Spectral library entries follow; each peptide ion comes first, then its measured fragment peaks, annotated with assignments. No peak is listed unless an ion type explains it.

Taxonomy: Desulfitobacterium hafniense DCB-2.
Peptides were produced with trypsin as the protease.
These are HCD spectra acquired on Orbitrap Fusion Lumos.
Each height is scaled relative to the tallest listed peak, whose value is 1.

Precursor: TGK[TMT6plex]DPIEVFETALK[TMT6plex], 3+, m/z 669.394
- MZ 120.081 INT 0.38 Imm-F
- MZ 183.150 INT 0.63 int. PI-CO
- MZ 201.124 INT 0.12 int. EV-CO
- MZ 211.145 INT 0.15 int. PI
- MZ 213.088 INT 0.12 int. DP
- MZ 229.119 INT 0.11 int. EV
- MZ 230.171 INT 0.72 whole tag
- MZ 307.181 INT 0.17 b4-H2O++
- MZ 316.186 INT 0.17 b4++
- MZ 340.188 INT 0.25 int. PIE
- MZ 364.712 INT 0.25 b5++
- MZ 376.278 INT 0.98 y1+
- MZ 485.776 INT 0.17 b7++
- MZ 489.362 INT 0.96 y2+
- MZ 516.337 INT 0.19 b3+
- MZ 560.400 INT 0.56 y3+
- MZ 613.353 INT 0.14 b4-H2O+
- MZ 631.364 INT 1.00 b4+
- MZ 661.448 INT 0.89 y4+
- MZ 728.417 INT 0.47 b5+
- MZ 772.479 INT 0.17 y5-H2O+
- MZ 790.491 INT 0.56 y5+
- MZ 937.559 INT 0.66 y6+
- MZ 970.547 INT 0.17 b7+
- MZ 1036.629 INT 0.15 y7+
Posterior probability: 0.99

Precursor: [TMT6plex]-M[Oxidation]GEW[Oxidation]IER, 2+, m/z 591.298
- MZ 102.055 INT 0.02 Imm-E
- MZ 112.087 INT 0.02 Imm-R-NH3
- MZ 158.093 INT 0.05 y1-NH3+
- MZ 175.119 INT 0.31 y1+
- MZ 230.171 INT 0.17 whole tag
- MZ 304.163 INT 0.03 y2+
- MZ 417.247 INT 0.02 y3+
- MZ 499.274 INT 0.19 b3-CH4SO+
- MZ 559.298 INT 1.00 precursor-CH4SO++
- MZ 563.273 INT 0.06 b3+
- MZ 619.322 INT 0.06 y4+
- MZ 701.349 INT 0.21 b4-CH4SO+
- MZ 748.362 INT 0.02 y5+
- MZ 765.346 INT 0.04 b4+
- MZ 805.386 INT 0.16 y6+
- MZ 814.433 INT 0.08 b5-CH4SO+
- MZ 943.476 INT 0.06 b6-CH4SO+
Posterior probability: 0.90

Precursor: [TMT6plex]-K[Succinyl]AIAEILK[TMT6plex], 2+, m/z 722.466
- MZ 102.055 INT 0.06 Imm-E
- MZ 230.171 INT 1.00 whole tag
- MZ 376.277 INT 0.61 y1+
- MZ 430.289 INT 0.08 a1+
- MZ 458.283 INT 0.31 b1+
- MZ 489.362 INT 0.34 y2+
- MZ 501.325 INT 0.10 a2+
- MZ 529.321 INT 0.43 b2+
- MZ 602.446 INT 0.22 y3+
- MZ 614.410 INT 0.14 a3+
- MZ 642.405 INT 0.29 b3+
- MZ 685.446 INT 0.06 a4+
- MZ 713.445 INT 0.20 b4+
- MZ 731.487 INT 0.10 y4+
- MZ 802.526 INT 0.29 y5+
- MZ 814.490 INT 0.11 a5+
- MZ 842.485 INT 0.57 b5+
- MZ 915.609 INT 0.06 y6+
- MZ 927.575 INT 0.07 a6+
- MZ 955.569 INT 0.33 b6+
- MZ 986.647 INT 0.17 y7+
- MZ 1068.654 INT 0.20 b7+
Posterior probability: 0.90